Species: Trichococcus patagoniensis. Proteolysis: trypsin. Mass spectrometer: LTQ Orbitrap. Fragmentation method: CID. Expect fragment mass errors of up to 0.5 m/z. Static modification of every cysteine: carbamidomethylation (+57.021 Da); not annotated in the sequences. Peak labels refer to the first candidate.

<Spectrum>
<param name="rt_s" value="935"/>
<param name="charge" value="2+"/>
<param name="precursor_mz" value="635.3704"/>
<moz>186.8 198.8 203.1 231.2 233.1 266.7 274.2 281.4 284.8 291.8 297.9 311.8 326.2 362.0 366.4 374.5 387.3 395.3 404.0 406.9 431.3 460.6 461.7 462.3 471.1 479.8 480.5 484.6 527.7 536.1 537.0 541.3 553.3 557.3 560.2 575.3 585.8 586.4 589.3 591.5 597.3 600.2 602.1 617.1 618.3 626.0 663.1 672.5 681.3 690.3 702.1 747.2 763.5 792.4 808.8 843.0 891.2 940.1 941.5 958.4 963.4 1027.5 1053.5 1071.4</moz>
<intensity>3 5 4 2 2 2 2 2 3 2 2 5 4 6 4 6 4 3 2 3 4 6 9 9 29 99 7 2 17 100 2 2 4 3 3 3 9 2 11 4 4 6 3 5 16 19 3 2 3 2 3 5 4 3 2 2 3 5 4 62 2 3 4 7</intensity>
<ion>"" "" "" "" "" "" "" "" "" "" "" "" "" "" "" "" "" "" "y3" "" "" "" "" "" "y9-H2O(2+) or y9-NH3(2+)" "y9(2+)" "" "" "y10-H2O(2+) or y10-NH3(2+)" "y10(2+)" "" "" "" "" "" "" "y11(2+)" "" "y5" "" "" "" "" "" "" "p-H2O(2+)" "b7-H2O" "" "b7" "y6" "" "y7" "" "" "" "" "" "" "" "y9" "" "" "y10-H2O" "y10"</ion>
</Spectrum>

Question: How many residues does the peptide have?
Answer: It has 12 residues.

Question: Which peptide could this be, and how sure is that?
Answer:
  VVLPNGTGKTQR | 99%